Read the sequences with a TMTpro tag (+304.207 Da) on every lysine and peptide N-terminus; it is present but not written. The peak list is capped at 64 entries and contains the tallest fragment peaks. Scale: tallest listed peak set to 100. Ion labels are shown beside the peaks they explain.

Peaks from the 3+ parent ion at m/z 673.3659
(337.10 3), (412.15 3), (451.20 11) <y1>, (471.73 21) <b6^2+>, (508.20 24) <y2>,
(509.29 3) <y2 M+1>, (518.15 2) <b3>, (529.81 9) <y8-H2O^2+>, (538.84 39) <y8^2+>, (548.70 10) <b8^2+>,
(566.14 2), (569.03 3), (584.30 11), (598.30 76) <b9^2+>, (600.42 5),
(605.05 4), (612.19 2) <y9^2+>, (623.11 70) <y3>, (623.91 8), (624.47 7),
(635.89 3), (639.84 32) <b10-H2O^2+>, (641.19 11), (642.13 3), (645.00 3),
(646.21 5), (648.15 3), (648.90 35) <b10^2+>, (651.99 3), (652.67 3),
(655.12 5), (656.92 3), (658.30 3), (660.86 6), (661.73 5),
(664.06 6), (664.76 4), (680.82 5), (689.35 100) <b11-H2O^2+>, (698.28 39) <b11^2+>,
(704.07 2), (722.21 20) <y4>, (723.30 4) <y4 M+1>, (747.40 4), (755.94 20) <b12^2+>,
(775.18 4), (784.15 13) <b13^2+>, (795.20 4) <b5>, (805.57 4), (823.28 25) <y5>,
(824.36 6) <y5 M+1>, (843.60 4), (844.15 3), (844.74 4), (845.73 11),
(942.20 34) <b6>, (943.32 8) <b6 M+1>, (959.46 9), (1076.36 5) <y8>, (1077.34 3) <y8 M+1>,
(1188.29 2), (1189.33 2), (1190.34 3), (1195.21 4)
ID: AAAYNM[Oxidation]PGVTVDGK
Confidence in the match: very high, 99%
Modifications: oxidation on M6; Chemical formula: C76[13C]14H146N18[15N]4O27S; Monoisotopic mass: 2017.0800 Da; Error: -2.0 ppm; Intensity explained: 78%; Order not shown by the fragments: A1-A3, Y4-N5, P7-G8

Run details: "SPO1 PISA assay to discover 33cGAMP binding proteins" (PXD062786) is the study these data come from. Organism of origin: Bacillus phage SPO1. The sample: material: phage-infected cell lysate; extract: soluble protein after heat treatment (PISA); multiplexed conditions: buffer control, 3′3′-cGAMP 200 µM, 3′3′-cGG 200 µM; heat gradient 48–58 °C. The proteins had been digested by trypsin. Instrument: Orbitrap Eclipse (fragmentation by CID). MS2 resolution: low (0.5 m/z tolerance).